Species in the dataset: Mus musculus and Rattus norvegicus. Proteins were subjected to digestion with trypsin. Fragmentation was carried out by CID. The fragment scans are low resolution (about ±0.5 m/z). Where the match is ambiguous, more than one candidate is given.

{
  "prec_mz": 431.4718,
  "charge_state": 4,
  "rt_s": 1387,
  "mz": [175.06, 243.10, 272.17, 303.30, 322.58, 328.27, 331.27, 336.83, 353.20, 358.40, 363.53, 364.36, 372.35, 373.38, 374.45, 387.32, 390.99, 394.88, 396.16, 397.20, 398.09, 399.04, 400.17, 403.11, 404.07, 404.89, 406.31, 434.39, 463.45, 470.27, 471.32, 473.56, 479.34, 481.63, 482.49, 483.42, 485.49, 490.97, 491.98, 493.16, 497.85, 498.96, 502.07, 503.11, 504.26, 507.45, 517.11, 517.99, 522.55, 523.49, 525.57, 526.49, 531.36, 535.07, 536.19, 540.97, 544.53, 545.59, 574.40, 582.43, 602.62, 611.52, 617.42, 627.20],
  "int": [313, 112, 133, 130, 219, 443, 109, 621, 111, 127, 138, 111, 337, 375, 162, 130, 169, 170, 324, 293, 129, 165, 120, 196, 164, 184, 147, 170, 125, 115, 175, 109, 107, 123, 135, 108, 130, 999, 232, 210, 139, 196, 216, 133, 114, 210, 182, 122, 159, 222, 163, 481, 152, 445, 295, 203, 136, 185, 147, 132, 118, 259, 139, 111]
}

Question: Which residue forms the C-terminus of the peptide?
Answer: R (arginine).

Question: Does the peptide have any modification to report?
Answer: No, none.

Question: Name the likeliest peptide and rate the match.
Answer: RYTNHALSYDQAKR, confident, 99%

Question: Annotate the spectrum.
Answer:
  175.06 y1
  502.07 y4
  490.97 y8^2+
  526.49 y9^2+
  535.07 b4
  336.83 b5^2+
  372.35 b6^2+